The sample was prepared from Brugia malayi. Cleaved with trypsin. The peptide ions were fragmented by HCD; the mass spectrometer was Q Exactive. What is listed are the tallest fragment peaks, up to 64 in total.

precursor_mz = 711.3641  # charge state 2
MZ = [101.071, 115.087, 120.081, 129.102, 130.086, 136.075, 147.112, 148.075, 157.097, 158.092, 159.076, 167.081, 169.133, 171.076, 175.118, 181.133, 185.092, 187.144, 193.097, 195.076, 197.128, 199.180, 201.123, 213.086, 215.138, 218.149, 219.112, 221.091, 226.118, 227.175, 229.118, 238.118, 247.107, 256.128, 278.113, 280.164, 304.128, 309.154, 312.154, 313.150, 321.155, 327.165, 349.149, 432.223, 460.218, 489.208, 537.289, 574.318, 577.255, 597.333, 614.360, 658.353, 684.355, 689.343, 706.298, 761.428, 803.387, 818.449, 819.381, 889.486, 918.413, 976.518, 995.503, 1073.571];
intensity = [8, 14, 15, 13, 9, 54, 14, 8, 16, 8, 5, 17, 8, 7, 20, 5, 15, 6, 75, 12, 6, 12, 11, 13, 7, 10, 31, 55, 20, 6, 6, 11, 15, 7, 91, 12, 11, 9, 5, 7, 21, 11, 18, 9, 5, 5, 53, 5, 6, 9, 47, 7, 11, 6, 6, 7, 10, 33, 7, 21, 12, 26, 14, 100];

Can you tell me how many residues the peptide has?
It contains 14 residues.

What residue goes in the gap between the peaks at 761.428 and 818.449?
A difference of 57.021 is observed; it matches glycine (G), residue mass 57.021.

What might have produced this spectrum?
#1 GYGAPSAGFPQTIR, 0.99

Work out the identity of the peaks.
1073.571 is y10, 278.113 is b3, 193.097 is a2, 221.091 is b2, 136.075 is Y immonium, 537.289 is y10²⁺, 614.360 is y5, 818.449 is y7, 976.518 is y9, 889.486 is y8, 321.155 is a4, 226.118 is internal-PQ, 175.118 is y1, 349.149 is b4, 167.081 is internal-PS-H2O, 157.097 is internal-PS-CO, 185.092 is internal-PS, 120.081 is F immonium, 238.118 is internal-APS-H2O, 327.165 is internal-PQT, 309.154 is internal-PQT-H2O, 597.333 is y5-NH3, 101.071 is Q immonium, 158.092 is y1-NH3, 256.128 is internal-APS, 761.428 is y6, 313.150 is internal-GAPS, 215.138 is internal-TI, 197.128 is internal-TI-H2O, 187.144 is internal-TI-CO, 159.076 is internal-SA, 460.218 is internal-PSAGF

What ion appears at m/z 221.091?
Ion: b2. m/z: 221.091. Corresponds to the first 2 residues (GY), charge 1+.